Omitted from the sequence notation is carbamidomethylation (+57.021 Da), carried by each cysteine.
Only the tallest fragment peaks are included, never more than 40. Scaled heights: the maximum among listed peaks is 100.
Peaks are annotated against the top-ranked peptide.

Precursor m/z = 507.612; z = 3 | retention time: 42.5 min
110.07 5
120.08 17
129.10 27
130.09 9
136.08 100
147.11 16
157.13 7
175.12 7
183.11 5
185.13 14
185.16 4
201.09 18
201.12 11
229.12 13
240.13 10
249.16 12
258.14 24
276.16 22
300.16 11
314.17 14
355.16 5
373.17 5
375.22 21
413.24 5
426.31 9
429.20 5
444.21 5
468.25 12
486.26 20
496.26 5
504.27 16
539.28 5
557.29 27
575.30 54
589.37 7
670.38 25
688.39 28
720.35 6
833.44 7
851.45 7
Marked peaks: 147.11 (y1 +K) | 276.16 (y2 +E) | 375.22 (y3 +V) | 504.27 (y4 +E) | 575.30 (y5 +A) | 688.39 (y6 +L) | 851.45 (y7 +Y) | 373.17 (b3 +DEK) | 486.26 (b4 +L) | 557.29 (b5 +A) | 670.38 (b6 +L) | 833.44 (b7 +Y) | 129.10 (y1-H2O) | 130.09 (y1-NH3) | 258.14 (y2-H2O) | 355.16 (b3-H2O) | 468.25 (b4-H2O) | 539.28 (b5-H2O) | 157.13 (LA-CO internal) | 185.13 (LA internal) | 201.09 (AE internal) | 201.12 (EV-CO internal) | 229.12 (EV internal) | 300.16 (AEV internal) | 314.17 (LAE internal) | 413.24 (LAEV internal) | 426.31 (KLAL internal) | 429.20 (AEVE internal) | 136.08 (Imm-Y)
ID: DEKLALYLAEVEK [0.99]
Cleavages seen: 10 of 12

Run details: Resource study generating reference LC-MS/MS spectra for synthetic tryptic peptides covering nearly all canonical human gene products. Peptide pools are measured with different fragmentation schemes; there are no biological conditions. Recorded for this sample: run type: standard. Method used for fragmentation: HCD. The peptides are synthetic standards.